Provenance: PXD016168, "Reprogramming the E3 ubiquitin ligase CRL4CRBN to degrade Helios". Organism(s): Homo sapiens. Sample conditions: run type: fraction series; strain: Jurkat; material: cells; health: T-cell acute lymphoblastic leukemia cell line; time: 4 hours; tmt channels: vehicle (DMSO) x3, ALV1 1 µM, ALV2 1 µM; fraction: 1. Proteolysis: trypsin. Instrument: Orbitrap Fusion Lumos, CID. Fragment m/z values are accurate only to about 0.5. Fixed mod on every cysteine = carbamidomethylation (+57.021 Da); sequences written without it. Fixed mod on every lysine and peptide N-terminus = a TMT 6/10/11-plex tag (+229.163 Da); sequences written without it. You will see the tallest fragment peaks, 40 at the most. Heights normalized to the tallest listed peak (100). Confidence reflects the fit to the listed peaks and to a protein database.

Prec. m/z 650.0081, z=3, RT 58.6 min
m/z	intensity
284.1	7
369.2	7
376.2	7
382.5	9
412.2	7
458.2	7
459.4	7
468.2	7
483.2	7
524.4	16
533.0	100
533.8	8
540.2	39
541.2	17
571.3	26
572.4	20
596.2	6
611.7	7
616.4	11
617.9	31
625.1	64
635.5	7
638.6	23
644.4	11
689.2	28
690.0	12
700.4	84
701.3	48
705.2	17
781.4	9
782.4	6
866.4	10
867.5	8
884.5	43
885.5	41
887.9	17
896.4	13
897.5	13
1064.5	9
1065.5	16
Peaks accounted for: 369.2 = y3 +GHR, 483.2 = y4 +N, 540.2 = y5 +G, 781.4 = y7 +QL, 896.4 = y8 +D, 1064.5 = y10 +PA, 533.0 = y10++, 625.1 = y12++ +PS, 689.2 = y13++ +E, 458.2 = b2 +DL, 571.3 = b3 +L, 700.4 = b4 +E, 884.5 = b6 +PS, 705.2 = b11++, 887.9 = b15++, 541.2 = y5 isotope, 701.3 = b4 isotope
Proposed sequence: DLLEPSPADQLGNGHR, 99%
Modifications: only the fixed ones | Elemental formula: C80[13C]4H135N24[15N]O28 | Calculated mass: 1947.0013 Da | Mass error: +0.6 ppm | Explained intensity: 65% | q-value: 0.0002 | Order not fixed by the main ion series: D1-L2, P5-S6, P7-A8, Q10-L11, G14-H15